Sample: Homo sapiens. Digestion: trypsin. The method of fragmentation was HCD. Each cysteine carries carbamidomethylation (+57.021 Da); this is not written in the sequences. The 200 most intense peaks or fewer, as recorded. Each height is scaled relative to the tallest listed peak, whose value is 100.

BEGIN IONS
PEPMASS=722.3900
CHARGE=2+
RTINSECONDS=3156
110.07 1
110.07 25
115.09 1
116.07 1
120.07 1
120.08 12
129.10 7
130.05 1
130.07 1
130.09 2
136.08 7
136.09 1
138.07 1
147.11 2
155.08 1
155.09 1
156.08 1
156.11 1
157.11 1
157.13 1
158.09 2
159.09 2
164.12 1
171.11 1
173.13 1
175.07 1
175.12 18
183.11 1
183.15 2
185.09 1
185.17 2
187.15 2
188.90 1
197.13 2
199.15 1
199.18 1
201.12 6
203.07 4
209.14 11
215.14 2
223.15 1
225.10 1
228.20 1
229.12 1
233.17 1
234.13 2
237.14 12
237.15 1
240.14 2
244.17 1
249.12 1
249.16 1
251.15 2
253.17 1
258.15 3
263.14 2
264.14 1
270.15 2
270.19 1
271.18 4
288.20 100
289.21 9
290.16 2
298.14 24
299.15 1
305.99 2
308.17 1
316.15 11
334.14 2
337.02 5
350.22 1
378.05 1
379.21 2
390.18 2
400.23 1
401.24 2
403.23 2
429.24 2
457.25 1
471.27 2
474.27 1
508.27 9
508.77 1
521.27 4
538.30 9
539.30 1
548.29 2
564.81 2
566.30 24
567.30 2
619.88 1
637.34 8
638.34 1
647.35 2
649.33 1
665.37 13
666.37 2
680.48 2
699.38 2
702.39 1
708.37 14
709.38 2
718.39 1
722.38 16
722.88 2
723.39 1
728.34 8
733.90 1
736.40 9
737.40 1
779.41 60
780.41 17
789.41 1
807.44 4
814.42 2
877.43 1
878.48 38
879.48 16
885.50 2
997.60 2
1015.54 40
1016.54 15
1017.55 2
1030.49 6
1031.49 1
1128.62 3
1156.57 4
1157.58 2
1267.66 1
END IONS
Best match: DSLIHVAAYADLR [0.90]
Modified residues: none | Backbone bonds with an ion: 11 of 12 | Protein match: von Willebrand factor A domain-containing protein 2 (VWA2, Q5GFL6) | Position in protein: 683-695 | Species: Homo sapiens | Precursor neutral mass: 1442.765 Da | Order not shown by the fragments: D1-S2
Assigned peaks:
immonium H: 110.07
immonium Y: 136.08
y1-H2O: 157.11
y1-NH3: 158.09
int(VA): 171.11
int(SL-CO): 173.13
a2: 175.07
y1: 175.12
int(SL-H2O): 183.11
int(SL): 201.12
b2: 203.07
int(HV-CO): 209.14
int(IH-CO): 223.15
int(DL): 229.12
int(HV): 237.14
int(IH): 251.15
y2-H2O: 270.19
y2-NH3: 271.18
y2: 288.20
y2 isotope: 289.21
b3-H2O: 298.14
b3-H2O isotope: 299.15
int(HVA): 308.17
b3: 316.15
int(IHV): 350.22
int(HVAA): 379.21
a4: 401.24
y3: 403.23
b4: 429.24
y4-NH3: 457.25
y4: 474.27
y9 2+: 508.27
y9 2+ isotope: 508.77
b10 2+: 521.27
a5: 538.30
a5 isotope: 539.30
y10 2+: 564.81
b5: 566.30
b5 isotope: 567.30
y5: 637.34
y5 isotope: 638.34
b6-H2O: 647.35
b6: 665.37
b6 isotope: 666.37
y6: 708.37
y6 isotope: 709.38
b7-H2O: 718.39
b7: 736.40
y7: 779.41
y7 isotope: 780.41
b8: 807.44
y8: 878.48
y8 isotope: 879.48
y9: 1015.54
y9 isotope: 1016.54
y10: 1128.62
b11: 1156.57
b11 isotope: 1157.58